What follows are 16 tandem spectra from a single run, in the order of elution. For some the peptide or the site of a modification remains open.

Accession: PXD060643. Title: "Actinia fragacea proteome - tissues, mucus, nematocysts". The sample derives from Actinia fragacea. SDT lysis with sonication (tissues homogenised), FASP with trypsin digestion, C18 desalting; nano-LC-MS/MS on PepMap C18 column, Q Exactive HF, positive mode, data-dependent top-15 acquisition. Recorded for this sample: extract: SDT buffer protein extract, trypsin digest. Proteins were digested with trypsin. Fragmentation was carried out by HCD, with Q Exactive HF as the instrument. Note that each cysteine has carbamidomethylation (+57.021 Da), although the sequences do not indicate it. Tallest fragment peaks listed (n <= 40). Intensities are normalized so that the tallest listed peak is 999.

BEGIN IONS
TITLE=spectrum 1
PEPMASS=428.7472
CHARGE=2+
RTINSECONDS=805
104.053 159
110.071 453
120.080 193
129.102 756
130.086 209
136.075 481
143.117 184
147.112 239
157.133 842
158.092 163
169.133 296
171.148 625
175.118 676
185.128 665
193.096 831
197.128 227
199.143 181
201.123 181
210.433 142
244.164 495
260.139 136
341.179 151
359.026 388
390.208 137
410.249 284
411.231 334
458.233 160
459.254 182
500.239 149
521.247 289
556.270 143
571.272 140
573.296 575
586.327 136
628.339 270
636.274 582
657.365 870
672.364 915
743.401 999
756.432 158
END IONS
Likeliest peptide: IAVNTNPK (prob. 99%)
Molecular formula: C37H65N11O12; Precursor mass error: -1.8 ppm
Fragment assignments:
y1: 147.112
y2: 244.164
y4: 459.254
y5: 573.296
y6: 672.364
y7: 743.401
b2: 185.128
y1-H2O: 129.102
y1-NH3: 130.086
y3-NH3: 341.179
y5-NH3: 556.270
a2: 157.133

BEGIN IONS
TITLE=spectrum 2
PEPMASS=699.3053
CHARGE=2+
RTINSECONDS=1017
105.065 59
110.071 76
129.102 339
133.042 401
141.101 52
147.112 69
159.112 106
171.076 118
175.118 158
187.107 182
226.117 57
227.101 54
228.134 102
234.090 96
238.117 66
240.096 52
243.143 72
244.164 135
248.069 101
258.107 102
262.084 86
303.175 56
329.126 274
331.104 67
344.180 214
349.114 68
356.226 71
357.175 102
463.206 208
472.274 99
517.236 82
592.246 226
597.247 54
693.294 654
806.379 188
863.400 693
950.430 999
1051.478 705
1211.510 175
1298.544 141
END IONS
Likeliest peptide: VSCTSGLTECQR (prob. 99%)
Molecular formula: C53H92N18O22S2; Precursor mass error: -8.2 ppm
Fragment assignments:
y1: 175.118
y2: 303.175
y3: 463.206
y5: 693.294
y7: 863.400
y8: 950.430
y9: 1051.478
y10: 1211.510
y11: 1298.544
b2: 187.107
y9-H2O++: 517.236
y10-H2O++: 597.247
b3-H2O: 329.126
a2: 159.112
internal CT-CO: 234.090
internal SC: 248.069
internal CT: 262.084
internal SCT-H2O: 331.104
internal LTE: 344.180
internal SCT: 349.114
imm. C(cam): 133.042

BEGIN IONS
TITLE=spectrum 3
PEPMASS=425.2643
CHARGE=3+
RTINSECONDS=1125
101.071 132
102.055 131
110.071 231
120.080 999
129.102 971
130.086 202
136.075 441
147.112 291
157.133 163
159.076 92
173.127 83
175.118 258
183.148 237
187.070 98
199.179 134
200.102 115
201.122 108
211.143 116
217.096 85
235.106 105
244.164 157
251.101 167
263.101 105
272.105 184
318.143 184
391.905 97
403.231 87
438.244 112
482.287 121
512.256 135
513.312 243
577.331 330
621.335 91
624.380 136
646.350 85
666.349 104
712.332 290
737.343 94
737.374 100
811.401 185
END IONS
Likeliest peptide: VPILANVKPHGK selected as M+1 (prob. 65%)
Fragment assignments:
y1: 147.112
y4: 438.244
y9++: 482.287
y11+++: 391.905
y1-H2O: 129.102
y1-NH3: 130.086
imm. H: 110.071

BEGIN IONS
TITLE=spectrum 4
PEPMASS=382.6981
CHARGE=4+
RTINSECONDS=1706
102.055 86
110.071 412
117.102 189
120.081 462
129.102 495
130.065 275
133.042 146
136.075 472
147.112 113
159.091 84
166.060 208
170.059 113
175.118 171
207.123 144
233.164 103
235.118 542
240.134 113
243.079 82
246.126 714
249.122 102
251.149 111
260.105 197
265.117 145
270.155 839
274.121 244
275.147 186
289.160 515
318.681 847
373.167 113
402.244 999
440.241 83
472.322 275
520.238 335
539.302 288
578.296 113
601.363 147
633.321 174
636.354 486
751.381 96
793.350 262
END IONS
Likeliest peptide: VCIFEKDPHLGGR (prob. 75%)
Fragment assignments:
y1: 175.118
y3: 289.160
y4: 402.244
y5: 539.302
y5++: 270.155
y6: 636.354
y6++: 318.681
y7: 751.381
y8++: 440.241
y10++: 578.296
b2: 260.105
internal PH-CO: 207.123
internal PH: 235.118
internal CI-CO: 246.126
internal HL: 251.149
internal CI: 274.121
internal EKD: 373.167
internal FEKD: 520.238
imm. E: 102.055
imm. H: 110.071
imm. F: 120.081
imm. C(cam): 133.042

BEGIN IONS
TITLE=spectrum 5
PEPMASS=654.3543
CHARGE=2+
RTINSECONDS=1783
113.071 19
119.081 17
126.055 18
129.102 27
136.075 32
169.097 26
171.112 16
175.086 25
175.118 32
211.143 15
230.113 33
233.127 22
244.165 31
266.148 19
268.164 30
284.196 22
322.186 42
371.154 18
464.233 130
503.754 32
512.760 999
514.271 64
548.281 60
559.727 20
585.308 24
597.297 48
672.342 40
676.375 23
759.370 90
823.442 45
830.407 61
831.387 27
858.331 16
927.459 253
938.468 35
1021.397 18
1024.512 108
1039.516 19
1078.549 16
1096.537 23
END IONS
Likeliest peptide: LGLPPASSAPGNAR (prob. 99%)
Molecular formula: C56H94N18O18; Precursor mass error: -4.1 ppm
Fragment assignments:
y1: 175.118
y5: 514.271
y6: 585.308
y7: 672.342
y8: 759.370
y9: 830.407
y10: 927.459
y10++: 464.233
y11: 1024.512
y11++: 512.760
b2: 171.112
b3: 284.196
y11-H2O++: 503.754
internal PA: 169.097
internal LP: 211.143
internal PPA: 266.148
internal GLP: 268.164

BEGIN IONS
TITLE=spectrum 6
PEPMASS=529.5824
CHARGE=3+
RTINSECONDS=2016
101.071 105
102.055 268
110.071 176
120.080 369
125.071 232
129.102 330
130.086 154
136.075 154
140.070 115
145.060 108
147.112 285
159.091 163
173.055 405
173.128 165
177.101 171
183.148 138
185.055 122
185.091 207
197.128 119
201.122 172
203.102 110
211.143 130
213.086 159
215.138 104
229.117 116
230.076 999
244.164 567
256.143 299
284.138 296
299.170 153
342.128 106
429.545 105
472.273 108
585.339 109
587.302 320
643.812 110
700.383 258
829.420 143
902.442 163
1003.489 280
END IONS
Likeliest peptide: DGGAPWTSAGHANAFK (prob. 90%)
Molecular formula: C70H99N21O22; Precursor mass error: -1.2 ppm
Fragment assignments:
y1: 147.112
y9: 902.442
y10: 1003.489
y12++: 643.812
b2: 173.055
b3: 230.076
y1-H2O: 129.102
y1-NH3: 130.086
a2: 145.060
imm. H: 110.071
imm. F: 120.080
imm. W: 159.091

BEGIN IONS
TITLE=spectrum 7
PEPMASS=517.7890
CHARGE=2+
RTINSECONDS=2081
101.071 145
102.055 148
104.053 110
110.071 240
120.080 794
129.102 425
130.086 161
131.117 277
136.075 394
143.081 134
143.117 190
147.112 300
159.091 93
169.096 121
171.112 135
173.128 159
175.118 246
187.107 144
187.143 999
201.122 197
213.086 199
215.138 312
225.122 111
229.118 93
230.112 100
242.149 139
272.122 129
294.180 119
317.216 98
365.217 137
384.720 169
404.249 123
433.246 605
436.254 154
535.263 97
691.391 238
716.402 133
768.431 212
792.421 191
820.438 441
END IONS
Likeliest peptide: LQENLAAFK selected as M+1 (prob. 99%)
Molecular formula: C47H76N12O14
Fragment assignments:
y1: 147.112
y2: 294.180
y3: 365.217
y4: 436.254
y7: 792.421
b2: 242.149
y1-H2O: 129.102
y1-NH3: 130.086
b2-NH3: 225.122
imm. Q: 101.071
imm. E: 102.055
imm. F: 120.080

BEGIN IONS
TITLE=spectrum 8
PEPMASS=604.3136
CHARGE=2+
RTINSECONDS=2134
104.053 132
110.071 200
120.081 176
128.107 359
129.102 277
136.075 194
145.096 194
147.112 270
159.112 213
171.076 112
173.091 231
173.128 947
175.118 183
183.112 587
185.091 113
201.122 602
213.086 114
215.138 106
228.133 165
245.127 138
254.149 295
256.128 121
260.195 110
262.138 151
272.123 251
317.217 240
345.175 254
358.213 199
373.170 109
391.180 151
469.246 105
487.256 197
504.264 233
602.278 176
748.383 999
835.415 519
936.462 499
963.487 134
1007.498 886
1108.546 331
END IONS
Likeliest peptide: no peptide assigned

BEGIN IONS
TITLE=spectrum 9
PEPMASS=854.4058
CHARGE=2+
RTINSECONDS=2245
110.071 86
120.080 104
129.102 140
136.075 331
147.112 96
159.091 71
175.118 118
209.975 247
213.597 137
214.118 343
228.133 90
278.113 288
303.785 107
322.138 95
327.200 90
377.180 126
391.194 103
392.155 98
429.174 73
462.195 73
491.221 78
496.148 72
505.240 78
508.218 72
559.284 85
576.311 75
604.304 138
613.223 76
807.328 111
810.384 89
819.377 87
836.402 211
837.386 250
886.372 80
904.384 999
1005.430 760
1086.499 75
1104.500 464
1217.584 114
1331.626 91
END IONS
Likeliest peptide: VNYNLVTPGETDEEK (prob. 99%)
Molecular formula: C73H114N18O29; Precursor mass error: -1.7 ppm
Fragment assignments:
y1: 147.112
y7: 807.328
y8: 904.384
y9: 1005.430
y10: 1104.500
y11: 1217.584
y12: 1331.626
b2: 214.118
b3: 377.180
b4: 491.221
b5: 604.304
y1-H2O: 129.102
y8-H2O: 886.372
a5: 576.311
internal NL: 228.133
internal NY: 278.113
internal NLV: 327.200
internal YNL: 391.194
internal NYN: 392.155
internal NYNL: 505.240
imm. Y: 136.075

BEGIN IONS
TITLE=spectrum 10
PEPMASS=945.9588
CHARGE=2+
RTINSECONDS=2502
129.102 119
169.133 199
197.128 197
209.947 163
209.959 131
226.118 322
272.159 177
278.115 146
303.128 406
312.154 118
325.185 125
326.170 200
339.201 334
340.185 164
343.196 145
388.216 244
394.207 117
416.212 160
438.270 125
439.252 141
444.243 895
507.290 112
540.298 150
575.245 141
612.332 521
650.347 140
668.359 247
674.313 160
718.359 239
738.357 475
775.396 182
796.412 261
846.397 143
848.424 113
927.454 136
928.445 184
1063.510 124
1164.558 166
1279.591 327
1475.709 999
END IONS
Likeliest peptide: TSGGIPVDTNTSTMTVGPR (prob. 90%)
Molecular formula: C77H131N23O30S; Precursor mass error: -6.5 ppm
Fragment assignments:
y8: 848.424
y10: 1063.510
y11: 1164.558
y12: 1279.591
y14: 1475.709
y14++: 738.357
b4: 303.128
b5: 416.212
b7: 612.332
a5: 388.216
internal PVD: 312.154
internal GGIP: 325.185

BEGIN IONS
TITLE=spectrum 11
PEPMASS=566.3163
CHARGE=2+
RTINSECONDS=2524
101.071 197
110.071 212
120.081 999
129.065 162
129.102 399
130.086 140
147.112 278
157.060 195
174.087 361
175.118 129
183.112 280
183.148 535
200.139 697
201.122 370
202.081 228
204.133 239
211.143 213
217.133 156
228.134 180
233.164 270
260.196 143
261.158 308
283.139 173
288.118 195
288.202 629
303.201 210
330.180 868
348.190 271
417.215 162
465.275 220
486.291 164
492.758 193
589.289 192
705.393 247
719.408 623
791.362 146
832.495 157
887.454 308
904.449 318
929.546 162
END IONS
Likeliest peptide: NSPISVMVVGK selected as M+1 (prob. 99%)
Molecular formula: C49H87N13O15S
Fragment assignments:
y1: 147.112
y2: 204.133
y3: 303.201
y7: 719.408
y8: 832.495
y9: 929.546
y9++: 465.275
b2: 202.081
y1-H2O: 129.102
y1-NH3: 130.086
a2: 174.087
internal SVMV: 417.215

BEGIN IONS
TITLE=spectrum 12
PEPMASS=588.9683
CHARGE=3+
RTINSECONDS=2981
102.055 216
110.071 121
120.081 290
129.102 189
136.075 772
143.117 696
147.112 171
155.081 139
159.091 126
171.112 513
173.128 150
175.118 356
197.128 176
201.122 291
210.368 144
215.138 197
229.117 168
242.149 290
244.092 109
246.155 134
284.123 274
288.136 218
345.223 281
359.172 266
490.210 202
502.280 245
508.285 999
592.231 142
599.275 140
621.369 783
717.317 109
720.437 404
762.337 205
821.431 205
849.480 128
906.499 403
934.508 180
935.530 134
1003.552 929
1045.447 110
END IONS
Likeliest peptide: AVAGGENYPGEVLYVAR (prob. 99%)
Molecular formula: C79H121N21O25; Precursor mass error: -0.7 ppm
Fragment assignments:
y1: 175.118
y2: 246.155
y3: 345.223
y4: 508.285
y5: 621.369
y6: 720.437
y7: 849.480
y8: 906.499
y9: 1003.552
y9++: 502.280
b2: 171.112
b3: 242.149
b7: 599.275
b8: 762.337
b11: 1045.447
a2: 143.117
internal PG: 155.081
internal EV-CO: 201.122
internal EV: 229.117
internal EN: 244.092
internal PGE: 284.123
imm. E: 102.055
imm. Y: 136.075

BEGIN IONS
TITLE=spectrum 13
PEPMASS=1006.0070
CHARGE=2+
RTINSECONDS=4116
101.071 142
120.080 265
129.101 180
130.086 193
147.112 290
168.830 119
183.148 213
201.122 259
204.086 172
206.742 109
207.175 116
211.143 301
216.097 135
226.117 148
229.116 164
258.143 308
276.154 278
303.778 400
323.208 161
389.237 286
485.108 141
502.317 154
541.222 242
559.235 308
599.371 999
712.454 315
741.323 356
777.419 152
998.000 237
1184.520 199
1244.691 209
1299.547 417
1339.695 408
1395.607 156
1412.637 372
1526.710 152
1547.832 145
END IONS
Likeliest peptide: DLDNTIGGHNFDIPLLEK (prob. 99%)
Molecular formula: C89H139N23O30; Precursor mass error: -3.2 ppm
Fragment assignments:
y1: 147.112
y2: 276.154
y3: 389.237
y4: 502.317
y5: 599.371
y6: 712.454
y12: 1339.695
y14++: 777.419
b2: 229.116
b5: 559.235
b11: 1184.520
b12: 1299.547
b13: 1412.637
y1-H2O: 129.101
y1-NH3: 130.086
y2-H2O: 258.143
b5-H2O: 541.222
b13-NH3: 1395.607
a2: 201.122
internal IP-CO: 183.148
internal IP: 211.143
internal NT: 216.097
imm. F: 120.080

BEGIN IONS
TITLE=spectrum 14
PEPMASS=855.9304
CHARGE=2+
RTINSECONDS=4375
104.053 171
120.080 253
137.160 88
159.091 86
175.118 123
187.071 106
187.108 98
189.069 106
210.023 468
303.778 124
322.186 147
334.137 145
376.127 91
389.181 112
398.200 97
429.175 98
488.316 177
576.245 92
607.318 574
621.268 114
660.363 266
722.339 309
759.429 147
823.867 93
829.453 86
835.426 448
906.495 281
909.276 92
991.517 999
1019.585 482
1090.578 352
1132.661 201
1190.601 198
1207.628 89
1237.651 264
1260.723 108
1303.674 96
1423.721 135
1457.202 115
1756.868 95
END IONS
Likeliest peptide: DSSCQILFVGDSLIR selected as M+1 (prob. 99%)
Molecular formula: C73H120N20O25S
Fragment assignments:
y1: 175.118
y4: 488.316
y6: 660.363
y7: 759.429
y8: 906.495
y9: 1019.585
y10: 1132.661
y11: 1260.723
internal SCQ: 376.127
imm. F: 120.080

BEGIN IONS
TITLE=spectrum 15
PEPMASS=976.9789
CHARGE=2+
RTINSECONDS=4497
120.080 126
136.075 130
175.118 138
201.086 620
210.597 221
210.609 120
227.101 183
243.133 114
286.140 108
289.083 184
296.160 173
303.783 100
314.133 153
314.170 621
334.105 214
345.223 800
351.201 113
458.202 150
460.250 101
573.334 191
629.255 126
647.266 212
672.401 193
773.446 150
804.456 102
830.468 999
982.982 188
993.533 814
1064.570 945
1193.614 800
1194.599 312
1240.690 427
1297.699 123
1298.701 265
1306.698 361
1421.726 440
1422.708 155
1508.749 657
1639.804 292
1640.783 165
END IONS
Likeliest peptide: EAIMSDLEAYGTVIDGLR (prob. 99%)
Molecular formula: C84H137N21O30S; Precursor mass error: -6.6 ppm
Fragment assignments:
y1: 175.118
y3: 345.223
y4: 460.250
y5: 573.334
y6: 672.401
y7: 773.446
y8: 830.468
y9: 993.533
y10: 1064.570
y11: 1193.614
y12: 1306.698
y13: 1421.726
y14: 1508.749
y15: 1639.804
b2: 201.086
b3: 314.170
b6: 647.266
b3-H2O: 296.160
b6-H2O: 629.255
internal LE: 243.133
internal IDG: 286.140
internal MSD: 334.105
imm. Y: 136.075

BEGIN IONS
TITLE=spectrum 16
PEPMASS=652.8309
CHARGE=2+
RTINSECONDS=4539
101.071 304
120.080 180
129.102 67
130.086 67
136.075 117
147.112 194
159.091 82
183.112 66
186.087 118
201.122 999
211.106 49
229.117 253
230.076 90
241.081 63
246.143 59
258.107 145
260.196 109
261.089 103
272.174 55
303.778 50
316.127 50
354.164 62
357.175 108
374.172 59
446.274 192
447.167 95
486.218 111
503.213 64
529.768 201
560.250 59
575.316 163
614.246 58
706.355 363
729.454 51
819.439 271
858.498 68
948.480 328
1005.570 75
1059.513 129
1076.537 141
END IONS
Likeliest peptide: DLQEIMEWIK (prob. 99%)
Molecular formula: C59H93N13O18S; Precursor mass error: -0.7 ppm
Fragment assignments:
y1: 147.112
y2: 260.196
y3: 446.274
y4: 575.316
y5: 706.355
y6: 819.439
y7: 948.480
y8: 1076.537
b2: 229.117
b3: 357.175
b4: 486.218
y1-H2O: 129.102
y1-NH3: 130.086
y8-NH3: 1059.513
y8-H2O++: 529.768
b2-H2O: 211.106
a2: 201.122
internal QE: 258.107
internal ME: 261.089
internal EW: 316.127
internal EIM: 374.172
internal MEW: 447.167
internal EIME: 503.213
internal IMEW: 560.250
imm. Q: 101.071
imm. W: 159.091